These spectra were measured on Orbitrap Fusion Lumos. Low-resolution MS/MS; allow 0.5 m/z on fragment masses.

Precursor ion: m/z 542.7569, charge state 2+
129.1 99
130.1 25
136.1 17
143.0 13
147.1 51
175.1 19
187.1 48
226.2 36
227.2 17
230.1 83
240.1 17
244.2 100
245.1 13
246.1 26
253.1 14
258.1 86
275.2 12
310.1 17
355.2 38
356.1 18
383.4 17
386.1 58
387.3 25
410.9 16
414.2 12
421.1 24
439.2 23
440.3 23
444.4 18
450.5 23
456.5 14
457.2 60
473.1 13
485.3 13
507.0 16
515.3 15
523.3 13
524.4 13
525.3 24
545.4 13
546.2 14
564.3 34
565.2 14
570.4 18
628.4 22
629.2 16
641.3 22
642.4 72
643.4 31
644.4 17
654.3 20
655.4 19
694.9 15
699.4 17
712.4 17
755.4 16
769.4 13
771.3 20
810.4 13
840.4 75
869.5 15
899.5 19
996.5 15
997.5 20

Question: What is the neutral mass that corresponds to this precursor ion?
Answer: With 1.00728 as the proton mass, (m/z − 1.00728) × 2 = 1083.499 Da.

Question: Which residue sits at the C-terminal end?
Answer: K (lysine).

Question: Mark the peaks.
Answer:
m/z 129.1: y_1-H2O
m/z 147.1: y_1
m/z 187.1: b_2
m/z 230.1: a_3
m/z 240.1: b_3-H2O
m/z 258.1: b_3
m/z 386.1: b_8++
m/z 414.2: y_7++
m/z 641.3: y_5
m/z 771.3: b_8
m/z 840.4: b_9-H3PO4

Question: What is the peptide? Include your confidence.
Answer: EGAEGKAKS(ph)K
Estimated probability: 0.90

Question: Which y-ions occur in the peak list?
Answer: y1, y5 and y7.

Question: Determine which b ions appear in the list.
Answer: b2, b3 and b8.

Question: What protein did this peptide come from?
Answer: Claspin (Clspn, Q80YR7), residues 156 to 165.

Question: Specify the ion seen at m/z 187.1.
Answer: m/z: 187.1 | Ion: b_2 | Description: the first 2 residues (EG), charge 1+